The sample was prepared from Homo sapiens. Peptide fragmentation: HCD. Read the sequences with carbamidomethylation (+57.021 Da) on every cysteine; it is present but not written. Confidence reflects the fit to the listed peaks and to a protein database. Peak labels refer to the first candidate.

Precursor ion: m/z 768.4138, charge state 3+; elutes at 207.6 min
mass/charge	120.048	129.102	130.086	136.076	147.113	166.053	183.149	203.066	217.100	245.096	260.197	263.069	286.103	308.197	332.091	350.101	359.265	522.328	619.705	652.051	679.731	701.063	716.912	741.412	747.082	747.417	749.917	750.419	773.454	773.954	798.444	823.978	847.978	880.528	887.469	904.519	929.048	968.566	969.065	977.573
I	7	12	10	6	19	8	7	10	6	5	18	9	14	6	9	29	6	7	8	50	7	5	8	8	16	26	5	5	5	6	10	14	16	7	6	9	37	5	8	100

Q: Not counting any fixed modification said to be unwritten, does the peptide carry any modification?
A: Yes. Modification(s): oxidation on M3.

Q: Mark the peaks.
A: 147.113 [y1] | 260.197 [y2] | 359.265 [y3] | 522.328 [y4] | 716.912 [y12^2+] | 773.454 [y13^2+] | 823.978 [y14^2+] | 880.528 [y15^2+] | 929.048 [y16^2+] | 977.573 [y17^2+] | 652.051 [y17^3+] | 701.063 [y18^3+] | 203.066 [b2] | 350.101 [b3] | 129.102 [y1-18] | 130.086 [y1-17] | 968.566 [y17-18^2+] | 969.065 [y17-17^2+] | 286.103 [b3-64] | 332.091 [b3-18] | 747.082 [p-64^3+] | 217.100 [int(M[Oxidation]P-28)] | 245.096 [int(M[Oxidation]P)] | 263.069 [int(DM[Oxidation])] | 308.197 [int(PPL)] | 136.076 [imm. Y] | 747.417 [p-64^3+ isotope] | 773.954 [y13^2+ isotope]

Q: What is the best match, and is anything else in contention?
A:
1. SDM[Oxidation]PPLTLEGIQDRVLYVLK: 0.99